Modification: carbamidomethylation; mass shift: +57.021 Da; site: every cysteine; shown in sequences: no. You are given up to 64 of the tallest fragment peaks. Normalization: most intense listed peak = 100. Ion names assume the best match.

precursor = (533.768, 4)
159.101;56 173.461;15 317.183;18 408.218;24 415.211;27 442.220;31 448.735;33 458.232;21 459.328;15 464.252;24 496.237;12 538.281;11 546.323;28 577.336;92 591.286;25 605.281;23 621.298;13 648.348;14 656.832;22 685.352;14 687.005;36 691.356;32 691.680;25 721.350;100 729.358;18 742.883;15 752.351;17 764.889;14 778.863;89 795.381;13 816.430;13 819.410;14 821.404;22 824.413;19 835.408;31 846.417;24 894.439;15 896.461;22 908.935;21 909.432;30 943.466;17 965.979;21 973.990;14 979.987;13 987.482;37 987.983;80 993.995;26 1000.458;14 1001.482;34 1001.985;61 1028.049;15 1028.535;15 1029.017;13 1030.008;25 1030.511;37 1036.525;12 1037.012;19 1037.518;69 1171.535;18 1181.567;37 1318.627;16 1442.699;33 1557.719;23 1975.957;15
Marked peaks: 159.101 [z1], 408.218 [z7^2], 591.286 [z10^2], 819.410 [z14^2], 943.466 [z16^2], 993.995 [z17^2], 496.237 [c4], 1181.567 [c10], 1318.627 [c11], 795.381 [c13^2], 621.298 [c16^3], 987.983 [c17^2], 816.430 [z7+H]
Best candidate: ETTFLEITDNHDRSQGLR
Certainty: almost certain, 99%
Modifications: none | Chemical formula: C89H142N28O33 | Intensity explained: 20% | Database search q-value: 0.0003 | From protein: BTB/POZ domain-containing protein KCTD4 (Kctd4, Q9D7X1) | Residues: 139-156 | Taxon: Mus musculus | Measured neutral mass: 2131.043 Da | Order not fixed by the main ion series: T3-F4, L5-T8, D9-N10, D12-R13, S14-G16

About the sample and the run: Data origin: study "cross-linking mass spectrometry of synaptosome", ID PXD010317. The analysed material came from Mus musculus. The sample: run type: fraction series; strain: C57BL/6; material: cerebellum; extract: synaptosome fraction; treatment: DSSO cross-linking; fraction: SCX fraction 18. Proteins were cut into peptides with trypsin. The spectra come from LTQ Orbitrap Elite, and fragmentation was by ETD.